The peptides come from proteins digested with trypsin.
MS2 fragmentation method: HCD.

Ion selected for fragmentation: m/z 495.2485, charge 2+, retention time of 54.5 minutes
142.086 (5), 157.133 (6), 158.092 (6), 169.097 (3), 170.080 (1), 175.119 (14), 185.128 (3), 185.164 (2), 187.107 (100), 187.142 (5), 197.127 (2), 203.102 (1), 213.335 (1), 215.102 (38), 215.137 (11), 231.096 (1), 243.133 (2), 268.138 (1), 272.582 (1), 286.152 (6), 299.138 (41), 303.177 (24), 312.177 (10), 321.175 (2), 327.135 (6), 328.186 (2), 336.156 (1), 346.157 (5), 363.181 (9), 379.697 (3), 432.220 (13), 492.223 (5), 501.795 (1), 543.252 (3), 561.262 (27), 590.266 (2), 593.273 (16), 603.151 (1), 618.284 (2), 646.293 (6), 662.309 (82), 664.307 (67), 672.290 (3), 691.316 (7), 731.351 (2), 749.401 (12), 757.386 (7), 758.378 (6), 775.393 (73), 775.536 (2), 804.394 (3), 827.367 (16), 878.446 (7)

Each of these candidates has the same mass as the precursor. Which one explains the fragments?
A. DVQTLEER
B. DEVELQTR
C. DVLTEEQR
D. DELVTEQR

C fits best.

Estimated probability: 0.99
What each peak is:
* 175.119 = y1
* 303.177 = y2
* 432.220 = y3
* 561.262 = y4
* 662.309 = y5
* 775.393 = y6
* 215.102 = b2
* 328.186 = b3
* 158.092 = y1-NH3
* 286.152 = y2-NH3
* 543.252 = y4-H2O
* 757.386 = y6-H2O
* 187.107 = a2
* 187.142 = internal-LT-CO
* 197.127 = internal-LT-H2O
* 203.102 = internal-TE-CO
* 215.137 = internal-LT
* 231.096 = internal-TE
Probable co-eluting peptide: YYATEMGR (2+), giving b2 327.135, y3 363.181, y4 492.223, y5 593.273, y6 664.307, y7 827.367